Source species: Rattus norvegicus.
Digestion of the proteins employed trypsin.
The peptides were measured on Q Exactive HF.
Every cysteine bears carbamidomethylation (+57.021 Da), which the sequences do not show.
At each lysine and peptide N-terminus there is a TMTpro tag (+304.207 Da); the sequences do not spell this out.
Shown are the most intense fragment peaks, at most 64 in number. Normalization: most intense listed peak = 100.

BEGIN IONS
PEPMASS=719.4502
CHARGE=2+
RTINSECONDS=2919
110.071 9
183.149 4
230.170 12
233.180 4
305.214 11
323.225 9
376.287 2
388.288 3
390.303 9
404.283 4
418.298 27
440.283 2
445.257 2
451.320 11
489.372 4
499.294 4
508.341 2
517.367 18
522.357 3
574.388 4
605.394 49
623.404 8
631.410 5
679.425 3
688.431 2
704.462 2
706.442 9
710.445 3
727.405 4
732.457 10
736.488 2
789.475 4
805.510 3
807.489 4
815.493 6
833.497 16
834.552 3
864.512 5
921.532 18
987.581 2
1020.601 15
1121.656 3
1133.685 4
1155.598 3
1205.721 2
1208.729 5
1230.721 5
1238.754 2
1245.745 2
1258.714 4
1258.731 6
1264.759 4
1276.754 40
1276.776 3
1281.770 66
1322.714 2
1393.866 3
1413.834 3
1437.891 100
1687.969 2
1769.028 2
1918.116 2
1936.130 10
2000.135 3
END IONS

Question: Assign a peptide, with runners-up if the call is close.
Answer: LVGGTTPGK 99%

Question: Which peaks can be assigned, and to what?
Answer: 1437.891 -> prec, 605.394 -> y3, 418.298 -> b1, 921.532 -> y7, 517.367 -> b2, 833.497 -> b6, 1020.601 -> y8, 305.214 -> whole tag, 451.320 -> y1, 732.457 -> b5, 706.442 -> y4, 390.303 -> a1, 815.493 -> b6-H2O, 864.512 -> y6, 631.410 -> b4, 574.388 -> b3, 789.475 -> y5-H2O, 489.372 -> a2, 807.489 -> y5, 805.510 -> a6, 710.445 -> prec-H2O(2+), 508.341 -> y2, 688.431 -> y4-H2O, 704.462 -> a5, 987.581 -> b8

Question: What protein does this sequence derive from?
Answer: Succinate--CoA ligase [ADP/GDP-forming] subunit alpha, mitochondrial (Suclg1, P13086), residues 82 to 90.

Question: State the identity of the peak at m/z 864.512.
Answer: The m/z 864.512 peak is y6, meaning the last 6 residues (GTTPGK), charge 1+.

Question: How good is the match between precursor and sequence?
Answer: Theory gives m/z 719.4497; the error is then +0.7 ppm.

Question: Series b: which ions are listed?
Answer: b1, b2, b3, b4, b5, b6 and b8.